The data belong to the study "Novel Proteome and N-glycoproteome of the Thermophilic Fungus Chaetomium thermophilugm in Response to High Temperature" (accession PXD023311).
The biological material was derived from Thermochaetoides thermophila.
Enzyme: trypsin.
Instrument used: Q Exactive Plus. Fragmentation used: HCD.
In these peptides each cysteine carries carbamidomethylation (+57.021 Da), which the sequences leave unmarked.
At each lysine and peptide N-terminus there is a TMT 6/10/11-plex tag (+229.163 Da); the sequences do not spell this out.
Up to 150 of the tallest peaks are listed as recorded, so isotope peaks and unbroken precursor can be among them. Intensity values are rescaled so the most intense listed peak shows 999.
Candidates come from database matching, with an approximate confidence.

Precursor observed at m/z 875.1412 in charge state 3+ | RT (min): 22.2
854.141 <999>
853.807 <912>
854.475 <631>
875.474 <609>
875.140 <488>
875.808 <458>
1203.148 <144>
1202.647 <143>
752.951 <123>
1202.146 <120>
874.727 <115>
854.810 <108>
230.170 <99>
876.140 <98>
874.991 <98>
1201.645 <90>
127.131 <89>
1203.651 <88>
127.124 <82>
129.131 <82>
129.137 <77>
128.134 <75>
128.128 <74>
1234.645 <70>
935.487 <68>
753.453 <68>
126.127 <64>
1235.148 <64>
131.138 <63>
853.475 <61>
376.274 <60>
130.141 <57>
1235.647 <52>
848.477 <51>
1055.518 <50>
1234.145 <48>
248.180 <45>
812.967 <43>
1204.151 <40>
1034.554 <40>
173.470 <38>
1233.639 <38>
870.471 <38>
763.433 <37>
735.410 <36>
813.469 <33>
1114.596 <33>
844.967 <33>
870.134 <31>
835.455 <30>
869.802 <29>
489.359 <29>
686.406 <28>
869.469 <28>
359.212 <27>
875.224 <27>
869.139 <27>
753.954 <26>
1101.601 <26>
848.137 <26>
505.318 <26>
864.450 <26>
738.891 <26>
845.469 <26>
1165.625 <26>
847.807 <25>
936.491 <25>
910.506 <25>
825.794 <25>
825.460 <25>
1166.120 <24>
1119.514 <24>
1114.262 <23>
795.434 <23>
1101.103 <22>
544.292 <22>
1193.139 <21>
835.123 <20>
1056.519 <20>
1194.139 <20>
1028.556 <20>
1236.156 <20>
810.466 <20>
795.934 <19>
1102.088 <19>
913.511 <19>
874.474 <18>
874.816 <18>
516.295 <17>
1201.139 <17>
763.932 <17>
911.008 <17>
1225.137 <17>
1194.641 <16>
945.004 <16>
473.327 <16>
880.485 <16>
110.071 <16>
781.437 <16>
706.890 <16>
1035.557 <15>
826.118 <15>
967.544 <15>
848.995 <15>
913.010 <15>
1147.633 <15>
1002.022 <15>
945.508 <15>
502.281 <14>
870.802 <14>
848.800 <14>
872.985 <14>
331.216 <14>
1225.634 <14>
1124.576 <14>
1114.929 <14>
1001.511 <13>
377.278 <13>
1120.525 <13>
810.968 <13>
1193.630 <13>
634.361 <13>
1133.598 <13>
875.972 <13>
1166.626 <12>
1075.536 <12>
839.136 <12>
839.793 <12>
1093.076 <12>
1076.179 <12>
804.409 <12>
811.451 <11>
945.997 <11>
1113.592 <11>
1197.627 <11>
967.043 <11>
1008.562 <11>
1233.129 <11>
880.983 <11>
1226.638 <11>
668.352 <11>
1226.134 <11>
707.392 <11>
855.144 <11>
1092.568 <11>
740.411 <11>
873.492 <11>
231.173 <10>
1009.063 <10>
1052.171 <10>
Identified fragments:
  376.274 y1 +K
  505.318 y2 +E
  634.361 y3 +E
  735.410 y4 +T
  864.450 y5 +E
  935.487 y6 +A
  1034.554 y7 +V
  1147.633 y8 +L
  752.951 y9++ +K
  810.466 y10++ +D
  910.506 y12++ +AE
  967.043 y13++ +I
  359.212 b1 +E
  544.292 b3 +GQ
  804.409 b5 +M[Oxidation]I
  1119.514 b8 +AED
  738.891 b9++ +K
  795.434 b10++ +L
  844.967 b11++ +V
  880.485 b12++ +A
  945.004 b13++ +E
  1124.576 b16++ +TEE
  740.411 b5-CH4SO
  811.451 b6-CH4SO
  1055.518 b8-CH4SO
  331.216 a1
  516.295 a3
  853.807 precursor-CH4SO+++
  869.139 precursor-H2O+++
  875.140 precursor+++
  230.170 whole tag
  126.127 tag reporter
  127.124 tag reporter
  127.131 tag reporter
  128.128 tag reporter
  128.134 tag reporter
  129.131 tag reporter
  129.137 tag reporter
  130.141 tag reporter
  131.138 tag reporter
  231.173 whole tag iso1
  377.278 y1 iso1
  753.453 y9++ iso1
  753.954 y9++ iso2
  795.934 b10++ iso1
  810.968 y10++ iso1
  845.469 b11++ iso1
  854.141 precursor-CH4SO+++ iso1
  854.475 precursor-CH4SO+++ iso2
  854.810 precursor-CH4SO+++ iso3
  869.469 precursor-H2O+++ iso1
  869.802 precursor-H2O+++ iso2
  870.134 precursor-H2O+++ iso3
  875.474 precursor+++ iso1
  875.808 precursor+++ iso2
  876.140 precursor+++ iso3
  880.983 b12++ iso1
  911.008 y12++ iso1
  936.491 y6 iso1
  945.508 b13++ iso1
  967.544 y13++ iso1
  1035.557 y7 iso1
  1056.519 b8-CH4SO iso1
  1120.525 b8 iso1
Top hit: EGQM[Oxidation]IAEDKLVAETEEK (very high)
Calculated mass: 2622.4031 Da
Intensity explained: 71%
Bond coverage: 14 of 16
Protein's organism: Chaetomium thermophilum
Observed mass: 2622.402 Da